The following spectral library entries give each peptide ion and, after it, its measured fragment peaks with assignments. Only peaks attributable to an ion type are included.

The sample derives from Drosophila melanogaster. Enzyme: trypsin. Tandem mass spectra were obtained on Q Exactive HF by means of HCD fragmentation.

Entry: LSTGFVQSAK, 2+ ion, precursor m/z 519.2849
72.082 ... 11 <immonium V>
74.061 ... 14 <immonium T>
84.045 ... 15 <immonium Q-NH3>
84.082 ... 18 <immonium K-NH3>
86.097 ... 100 <immonium L/I>
120.081 ... 23 <immonium F>
129.103 ... 33 <y1-H2O>
130.087 ... 9 <y1-NH3>
147.113 ... 22 <y1>
173.129 ... 22 <a2>
201.124 ... 10 <b2>
305.182 ... 14 <y3>
433.241 ... 13 <y4>
532.309 ... 17 <y5>
679.377 ... 12 <y6>
736.399 ... 25 <y7>
837.451 ... 17 <y8>
924.477 ... 14 <y9>
Assignment confidence: very strong, 99%

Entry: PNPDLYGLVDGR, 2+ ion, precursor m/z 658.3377
136.076 ... 7 <immonium Y>
184.108 ... 23 <a2>
195.077 ... 7 <b2-NH3>
212.103 ... 93 <b2>
232.140 ... 54 <y2>
326.171 ... 20 <internal PDL>
407.155 ... 17 <b4-NH3>
616.342 ... 48 <y6>
779.407 ... 47 <y7>
892.489 ... 29 <y8>
1007.511 ... 17 <y9>
1086.559 ... 12 <y10-H2O>
1104.569 ... 100 <y10>
Assignment confidence: very strong, 99%

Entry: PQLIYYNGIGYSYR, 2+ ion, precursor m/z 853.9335
136.076 ... 17 <immonium Y>
175.119 ... 13 <y1>
198.124 ... 15 <a2>
214.155 ... 6 <internal QL-CO>
226.119 ... 100 <b2>
242.150 ... 6 <internal QL>
339.203 ... 73 <b3>
452.285 ... 12 <b4>
645.301 ... 15 <y5>
815.407 ... 17 <y7>
929.450 ... 18 <y8>
1092.513 ... 32 <y9>
1255.573 ... 72 <y10>
1368.660 ... 30 <y11>
1481.753 ... 33 <y12>
Assignment confidence: very strong, 99%

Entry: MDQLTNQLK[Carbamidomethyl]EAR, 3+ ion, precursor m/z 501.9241
104.053 ... 100 <immonium M>
175.118 ... 52 <y1>
219.079 ... 37 <a2>
246.156 ... 87 <y2>
247.074 ... 38 <b2>
357.177 ... 55 <internal DQL>
375.135 ... 27 <b3>
375.198 ... 54 <y3>
458.251 ... 35 <y7(2+)>
508.776 ... 50 <y8(2+)>
560.315 ... 74 <y4>
620.343 ... 33 <y10-H2O(2+)>
620.838 ... 44 <y10-NH3(2+)>
673.407 ... 78 <y5>
801.460 ... 47 <y6>
915.502 ... 70 <y7>
1016.548 ... 93 <y8>
1129.635 ... 26 <y9>
Assignment confidence: strong, 90%

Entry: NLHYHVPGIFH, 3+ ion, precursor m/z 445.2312
110.072 ... 97 <immonium H>
120.081 ... 33 <immonium F>
136.076 ... 20 <immonium Y>
155.082 ... 27 <internal PG>
156.077 ... 100 <y1>
200.139 ... 22 <a2>
268.165 ... 36 <internal PGI>
273.134 ... 15 <internal HY-CO>
285.135 ... 14 <y2-H2O>
285.655 ... 46 <y5(2+)>
301.129 ... 22 <internal HY>
303.145 ... 53 <y2>
333.163 ... 20 <b5(2+)>
347.183 ... 10 <b3-H2O>
365.194 ... 38 <b3>
415.235 ... 16 <internal PGIF>
416.230 ... 10 <y3>
473.252 ... 26 <y4>
528.255 ... 24 <b4>
570.303 ... 43 <y5>
637.319 ... 20 <a5>
665.316 ... 34 <b5>
Assignment confidence: very strong, 99%